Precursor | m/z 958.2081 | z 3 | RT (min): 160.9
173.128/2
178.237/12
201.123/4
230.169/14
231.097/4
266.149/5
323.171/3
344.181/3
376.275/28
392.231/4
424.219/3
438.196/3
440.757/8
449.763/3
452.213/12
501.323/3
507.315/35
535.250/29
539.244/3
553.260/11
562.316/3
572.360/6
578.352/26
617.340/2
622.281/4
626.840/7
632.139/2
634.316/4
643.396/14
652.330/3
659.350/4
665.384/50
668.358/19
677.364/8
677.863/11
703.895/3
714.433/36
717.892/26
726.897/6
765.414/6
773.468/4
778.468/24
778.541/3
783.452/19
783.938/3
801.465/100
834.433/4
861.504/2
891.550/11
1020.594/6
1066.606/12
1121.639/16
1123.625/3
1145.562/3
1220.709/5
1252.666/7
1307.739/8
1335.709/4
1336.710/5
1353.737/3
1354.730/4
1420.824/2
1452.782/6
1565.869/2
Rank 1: (tmt)-LGTAAASPPAGETVISVTELISAMK(tmt)
Estimated probability: 0.99
Next best: none in contention
Theoretical neutral mass: 2871.6033 Da | Cleavages seen: 19 of 24 | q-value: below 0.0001 | From protein: Mitochondrial proton/calcium exchanger protein (LETM1, A0ABI7YK53) | Species: Felis catus | Order not shown by the fragments: L1-T3, P8-A10, T13-V14
Peaks accounted for: 376.275 = y1, 507.315 = y2, 578.352 = y3, 665.384 = y4, 778.468 = y5, 891.550 = y6, 1020.594 = y7, 1121.639 = y8, 1220.709 = y9, 1307.739 = y10, 1420.824 = y11, 501.323 = b3, 572.360 = b4, 643.396 = b5, 714.433 = b6, 801.465 = b7, 1066.606 = b10, 1123.625 = b11, 1252.666 = b12, 1452.782 = b14, 1565.869 = b15, 783.452 = b7-H2O, 1335.709 = b13-H2O, 773.468 = a7, 173.128 = int(TV-CO), 201.123 = int(TV), 231.097 = int(ET), 266.149 = int(PPA), 323.171 = int(PPAG), 344.181 = int(TEL), 452.213 = int(PPAGE), 553.260 = int(PPAGET), 230.169 = cleaved tag, 1336.710 = b13-H2O isotope

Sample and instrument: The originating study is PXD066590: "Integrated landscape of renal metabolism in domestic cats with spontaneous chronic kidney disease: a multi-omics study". The origin of the sample is Felis catus. Sample details: material: kidney cortex. Proteolysis was carried out with trypsin. Measurements were performed with Orbitrap Fusion Lumos as the instrument.